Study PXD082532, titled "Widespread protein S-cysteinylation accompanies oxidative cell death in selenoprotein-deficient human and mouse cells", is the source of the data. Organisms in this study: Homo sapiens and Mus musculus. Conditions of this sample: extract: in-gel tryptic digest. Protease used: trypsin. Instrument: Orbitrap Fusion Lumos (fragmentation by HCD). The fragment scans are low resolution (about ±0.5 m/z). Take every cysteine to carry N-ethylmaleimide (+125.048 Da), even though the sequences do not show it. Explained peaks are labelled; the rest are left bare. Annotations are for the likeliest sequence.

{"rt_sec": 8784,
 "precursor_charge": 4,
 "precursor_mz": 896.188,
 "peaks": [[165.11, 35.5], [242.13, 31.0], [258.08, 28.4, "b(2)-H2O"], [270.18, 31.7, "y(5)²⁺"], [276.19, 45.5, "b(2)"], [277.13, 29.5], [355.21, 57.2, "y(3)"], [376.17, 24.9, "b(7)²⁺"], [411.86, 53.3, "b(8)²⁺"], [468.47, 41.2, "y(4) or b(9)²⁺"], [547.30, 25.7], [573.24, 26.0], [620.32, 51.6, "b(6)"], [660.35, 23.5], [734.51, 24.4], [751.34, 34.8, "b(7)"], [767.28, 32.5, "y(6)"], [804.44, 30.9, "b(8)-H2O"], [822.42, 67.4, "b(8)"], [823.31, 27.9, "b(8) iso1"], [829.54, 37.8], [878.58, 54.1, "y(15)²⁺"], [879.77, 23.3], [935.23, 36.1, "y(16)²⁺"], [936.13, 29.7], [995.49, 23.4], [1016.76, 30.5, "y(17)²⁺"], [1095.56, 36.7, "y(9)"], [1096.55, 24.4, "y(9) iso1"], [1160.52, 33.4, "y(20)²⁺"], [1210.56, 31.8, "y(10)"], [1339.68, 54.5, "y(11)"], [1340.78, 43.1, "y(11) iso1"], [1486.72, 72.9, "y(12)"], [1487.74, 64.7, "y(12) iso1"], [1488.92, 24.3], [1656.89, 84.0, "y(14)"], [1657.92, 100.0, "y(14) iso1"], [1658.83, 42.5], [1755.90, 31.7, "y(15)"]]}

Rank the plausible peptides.
1) FQSSAVMALQEASEAYLVGLFEDTNLCAIHAK [0.99]